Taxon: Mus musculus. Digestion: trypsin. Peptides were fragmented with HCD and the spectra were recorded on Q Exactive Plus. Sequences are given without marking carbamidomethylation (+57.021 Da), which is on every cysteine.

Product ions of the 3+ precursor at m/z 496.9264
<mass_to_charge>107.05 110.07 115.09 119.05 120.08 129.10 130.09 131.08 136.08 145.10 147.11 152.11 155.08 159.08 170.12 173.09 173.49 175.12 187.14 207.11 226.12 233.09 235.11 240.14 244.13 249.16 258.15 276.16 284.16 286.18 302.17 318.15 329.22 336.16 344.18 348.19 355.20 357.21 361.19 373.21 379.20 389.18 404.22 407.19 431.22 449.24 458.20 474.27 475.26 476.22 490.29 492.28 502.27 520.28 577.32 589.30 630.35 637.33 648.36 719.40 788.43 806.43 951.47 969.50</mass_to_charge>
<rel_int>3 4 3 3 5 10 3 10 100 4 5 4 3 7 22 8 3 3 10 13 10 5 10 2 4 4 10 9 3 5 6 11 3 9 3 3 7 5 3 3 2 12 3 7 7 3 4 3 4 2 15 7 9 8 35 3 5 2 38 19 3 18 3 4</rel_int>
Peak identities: y1-H2O = 129.10; y1-NH3 = 130.09; SA-CO internal = 131.08; imm Y = 136.08; AT-CO internal = 145.10; y1 = 147.11; AT-H2O internal = 155.08; SA internal = 159.08; AT internal = 173.09; a2 = 207.11; ATA-H2O internal = 226.12; b2 = 235.11; ATA internal = 244.13; y2-H2O = 258.15; y2 = 276.16; SK[hydroxyisobutyryl]-H2O internal = 284.16; TAL internal = 286.18; SK[hydroxyisobutyryl] internal = 302.17; b3-H2O = 318.15; b3 = 336.16; K[hydroxyisobutyryl]E internal = 344.18; ALY internal = 348.19; ASK[hydroxyisobutyryl]-H2O internal = 355.20; ATAL internal = 357.21; ASK[hydroxyisobutyryl] internal = 373.21; a4 = 379.20; b4-H2O = 389.18; b4 = 407.19; SK[hydroxyisobutyryl]E internal = 431.22; TALY internal = 449.24; y3 = 490.29; a5 = 492.28; b5-H2O = 502.27; b5 = 520.28; y4 = 577.32; y5-H2O = 630.35; y5 = 648.36; y6 = 719.40; y7 = 806.43
Best match: YATALYSAASK[hydroxyisobutyryl]EK
P(correct): 0.90
Other candidates: none close
Formula: C67H105N15O23
Theoretical neutral mass: 1487.7508 Da
Share of listed intensity explained: 80%
Bond coverage: 11 of 12
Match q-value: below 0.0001
Protein match: ATP synthase peripheral stalk subunit OSCP, mitochondrial (Atp5po, Q9DB20)
Organism: Mus musculus
Neutral mass: 1487.757 Da
Order not shown by the fragments: Y1-A2